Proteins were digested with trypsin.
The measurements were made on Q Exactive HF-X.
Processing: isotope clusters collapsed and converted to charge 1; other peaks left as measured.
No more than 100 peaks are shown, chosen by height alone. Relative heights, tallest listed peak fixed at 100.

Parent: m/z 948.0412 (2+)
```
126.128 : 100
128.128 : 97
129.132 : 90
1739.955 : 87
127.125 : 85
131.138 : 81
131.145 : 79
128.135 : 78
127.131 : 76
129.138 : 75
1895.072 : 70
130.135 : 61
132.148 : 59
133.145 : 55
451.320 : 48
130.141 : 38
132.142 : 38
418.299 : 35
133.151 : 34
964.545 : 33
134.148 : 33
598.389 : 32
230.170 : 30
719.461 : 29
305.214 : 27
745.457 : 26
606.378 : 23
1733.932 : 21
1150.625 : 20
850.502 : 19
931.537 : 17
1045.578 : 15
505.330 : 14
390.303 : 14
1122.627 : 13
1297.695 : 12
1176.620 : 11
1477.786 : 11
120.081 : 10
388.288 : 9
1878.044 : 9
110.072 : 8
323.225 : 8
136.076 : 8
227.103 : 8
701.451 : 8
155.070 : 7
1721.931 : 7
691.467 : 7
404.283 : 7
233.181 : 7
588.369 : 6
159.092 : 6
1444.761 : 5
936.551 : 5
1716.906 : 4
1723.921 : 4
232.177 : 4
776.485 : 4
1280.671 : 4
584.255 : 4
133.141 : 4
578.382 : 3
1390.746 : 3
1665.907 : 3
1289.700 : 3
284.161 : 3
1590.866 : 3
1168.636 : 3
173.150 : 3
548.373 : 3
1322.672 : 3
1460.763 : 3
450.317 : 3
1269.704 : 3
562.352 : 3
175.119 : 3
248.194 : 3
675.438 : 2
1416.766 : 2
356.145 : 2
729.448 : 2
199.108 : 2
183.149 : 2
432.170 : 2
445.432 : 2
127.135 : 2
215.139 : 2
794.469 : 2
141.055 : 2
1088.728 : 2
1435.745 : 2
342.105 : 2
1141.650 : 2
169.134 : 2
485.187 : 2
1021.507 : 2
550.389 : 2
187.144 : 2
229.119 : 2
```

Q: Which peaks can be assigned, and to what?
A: y1 (451.320); y2 (598.389); y3 (745.457); y4 (931.537); y5 (1045.578); y6 (1176.620); y7 (1289.700); y8 (1390.746); y9 (1477.786); b1 (418.299); b2 (505.330); b3 (606.378); b4 (719.461); b5 (850.502); b6 (964.545); b7 (1150.625); b8 (1297.695); b9 (1444.761); y9-NH3 (1460.763); b3-H2O (588.369); b4-H2O (701.451); b8-NH3 (1280.671); a1 (390.303); a3 (578.382); a4 (691.467); a6 (936.551); a7 (1122.627); a8 (1269.704); a9 (1416.766); parent (1895.072); TI-CO internal (187.144); TI internal (215.139); MNW internal (432.170); immonium F (120.081); immonium W (159.092); intact tag (305.214); reporter (126.128); reporter (127.125); reporter (127.131); reporter (127.135); reporter (128.128); reporter (128.135); reporter (129.132); reporter (129.138); reporter (130.135); reporter (130.141); reporter (131.138); reporter (131.145); reporter (132.142); reporter (132.148); reporter (133.141); reporter (133.145); reporter (133.151); reporter (134.148)

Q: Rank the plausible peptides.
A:
1. (tmtpro)-LSTIMNWFFK(tmtpro), near certain, 99%

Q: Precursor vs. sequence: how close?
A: m/z calculated: 948.0409. Resulting error: +0.3 ppm.

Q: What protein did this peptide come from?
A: ATP synthase subunit a (U3NE46), residues 42 to 51 (shared; other genes: 1).

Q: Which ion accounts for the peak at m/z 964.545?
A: Ion b6 is the peak at m/z 964.545: the first 6 residues (LSTIMN), charge 1+.

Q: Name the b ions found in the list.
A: b1, b2, b3, b4, b5, b6, b7, b8 and b9.